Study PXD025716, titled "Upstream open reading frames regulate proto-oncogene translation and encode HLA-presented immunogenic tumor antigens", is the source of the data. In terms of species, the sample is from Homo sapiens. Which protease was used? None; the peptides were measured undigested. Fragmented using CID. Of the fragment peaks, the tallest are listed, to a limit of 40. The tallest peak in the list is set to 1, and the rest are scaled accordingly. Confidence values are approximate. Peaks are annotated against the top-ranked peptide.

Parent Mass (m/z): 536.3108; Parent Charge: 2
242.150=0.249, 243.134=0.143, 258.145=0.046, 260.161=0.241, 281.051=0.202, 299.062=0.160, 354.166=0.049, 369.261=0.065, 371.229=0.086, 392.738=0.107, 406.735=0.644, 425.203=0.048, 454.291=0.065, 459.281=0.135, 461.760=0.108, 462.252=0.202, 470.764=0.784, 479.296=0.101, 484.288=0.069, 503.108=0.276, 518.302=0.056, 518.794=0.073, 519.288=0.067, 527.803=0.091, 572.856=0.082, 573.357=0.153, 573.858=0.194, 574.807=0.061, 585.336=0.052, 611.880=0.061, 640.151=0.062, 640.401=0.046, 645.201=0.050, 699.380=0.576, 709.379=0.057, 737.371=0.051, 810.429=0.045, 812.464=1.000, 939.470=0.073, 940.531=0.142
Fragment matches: 260.161 -> y2, 369.261 -> b3, 484.288 -> b4, 585.336 -> b5, 699.380 -> b6, 812.464 -> b7, 406.735 -> b7²⁺, 470.764 -> b8²⁺, 242.150 -> y2-H2O, 243.134 -> y2-NH3, 461.760 -> b8-H2O²⁺, 462.252 -> b8-NH3²⁺, 527.803 -> precursor-NH3²⁺
Proposed peptides:
  RVLDTNIQL (prob. 0.99)
PTMs: none | Formula: C46H82N14O15 | Monoisotopic mass: 1070.6084 Da | Mass error: -1.3 ppm | Matched intensity: 62% | Measured neutral mass: 1070.607 Da